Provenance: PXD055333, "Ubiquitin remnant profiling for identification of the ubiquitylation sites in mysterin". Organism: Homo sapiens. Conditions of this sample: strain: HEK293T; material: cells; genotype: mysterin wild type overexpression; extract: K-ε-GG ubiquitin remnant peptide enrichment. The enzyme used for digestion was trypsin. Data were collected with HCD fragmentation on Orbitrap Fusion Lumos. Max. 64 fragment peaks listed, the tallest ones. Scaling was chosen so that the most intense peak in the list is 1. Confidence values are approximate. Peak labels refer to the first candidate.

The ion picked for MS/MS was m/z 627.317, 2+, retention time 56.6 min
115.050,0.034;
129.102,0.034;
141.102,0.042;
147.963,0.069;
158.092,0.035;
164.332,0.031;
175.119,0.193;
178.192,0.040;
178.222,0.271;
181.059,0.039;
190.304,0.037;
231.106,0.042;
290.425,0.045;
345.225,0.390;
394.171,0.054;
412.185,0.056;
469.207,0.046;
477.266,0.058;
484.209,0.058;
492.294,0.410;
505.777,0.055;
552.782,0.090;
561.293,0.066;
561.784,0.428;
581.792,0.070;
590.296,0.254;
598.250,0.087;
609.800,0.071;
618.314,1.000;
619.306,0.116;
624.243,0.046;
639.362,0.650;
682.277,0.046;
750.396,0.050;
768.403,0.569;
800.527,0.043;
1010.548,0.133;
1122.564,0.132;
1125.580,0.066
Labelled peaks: 175.119 -> y1+, 345.225 -> y3+, 492.294 -> y4+, 639.362 -> y5+, 768.403 -> y6+, 1010.548 -> y7+, 505.777 -> y7++, 1125.580 -> y8+, 158.092 -> y1-NH3+, 750.396 -> y6-H2O+, 469.207 -> b3-NH3+, 598.250 -> b4-NH3+, 618.314 -> p-H2O++
Interpretation: QDK(+114.04)EFFGLR (99%)
Modified residues: a diglycine remnant of ubiquitin on K3; Elemental formula: C56H84N16O17; Calculated monoisotopic mass: 1252.6200 Da; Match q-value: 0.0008